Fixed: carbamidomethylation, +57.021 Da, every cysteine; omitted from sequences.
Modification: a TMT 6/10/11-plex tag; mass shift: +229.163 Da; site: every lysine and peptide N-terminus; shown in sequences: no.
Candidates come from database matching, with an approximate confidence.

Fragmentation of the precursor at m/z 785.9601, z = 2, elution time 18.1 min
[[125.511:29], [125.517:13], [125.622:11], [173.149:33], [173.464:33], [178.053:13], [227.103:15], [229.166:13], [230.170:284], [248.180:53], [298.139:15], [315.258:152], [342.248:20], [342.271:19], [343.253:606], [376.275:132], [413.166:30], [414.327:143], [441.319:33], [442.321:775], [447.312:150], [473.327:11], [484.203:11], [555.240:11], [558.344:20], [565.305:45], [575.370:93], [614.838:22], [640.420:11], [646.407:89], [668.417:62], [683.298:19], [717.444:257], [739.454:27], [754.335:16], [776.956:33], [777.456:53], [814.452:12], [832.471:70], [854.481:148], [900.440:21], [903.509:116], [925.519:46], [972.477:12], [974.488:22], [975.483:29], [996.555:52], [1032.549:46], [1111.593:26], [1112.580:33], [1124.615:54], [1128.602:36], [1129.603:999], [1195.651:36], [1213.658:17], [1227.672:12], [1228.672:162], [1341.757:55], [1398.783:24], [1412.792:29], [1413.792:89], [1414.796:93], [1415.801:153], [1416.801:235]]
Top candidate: LVPEADAAQAK, probability 99%
Precursor error: -4.8 ppm | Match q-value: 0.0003
Peaks accounted for:
mz,ion
1129.60,y(9)
442.32,b(2)
343.25,b(1)
230.17,intact tag
717.44,y(5)
1228.67,y(10)
315.26,a(1)
447.31,y(2)
854.48,b(6)
414.33,a(2)
376.28,y(1)
903.51,y(7)
575.37,y(3)
646.41,y(4)
832.47,y(6)
668.42,b(4)
1124.62,b(9)
777.46,precursor-NH3²⁺
996.56,b(8)
1032.55,y(8)
925.52,b(7)
565.31,y(9)²⁺
1195.65,b(10)
776.96,precursor-H2O²⁺
1112.58,y(9)-NH3
413.17,internal PEAD
739.45,b(5)
1111.59,y(9)-H2O
614.84,y(10)²⁺
558.34,y(3)-NH3
227.10,internal PE
298.14,internal PEA
555.24,internal PEADAA
484.20,internal PEADA
640.42,a(4)

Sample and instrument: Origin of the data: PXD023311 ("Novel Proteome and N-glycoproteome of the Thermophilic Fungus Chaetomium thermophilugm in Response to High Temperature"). The analysed material came from Thermochaetoides thermophila. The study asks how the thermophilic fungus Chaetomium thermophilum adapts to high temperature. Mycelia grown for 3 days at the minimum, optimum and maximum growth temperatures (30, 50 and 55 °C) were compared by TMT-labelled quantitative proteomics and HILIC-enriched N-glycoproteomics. Sample conditions: strain: CGMCC 3.17990; material: mycelium; medium: CCM medium; time: 3 days growth; temperature: 30, 50 and 55 °C mixed in one TMT set; fraction: 13. Digestion enzyme: trypsin. Mass spectrometer Q Exactive Plus, fragmentation HCD.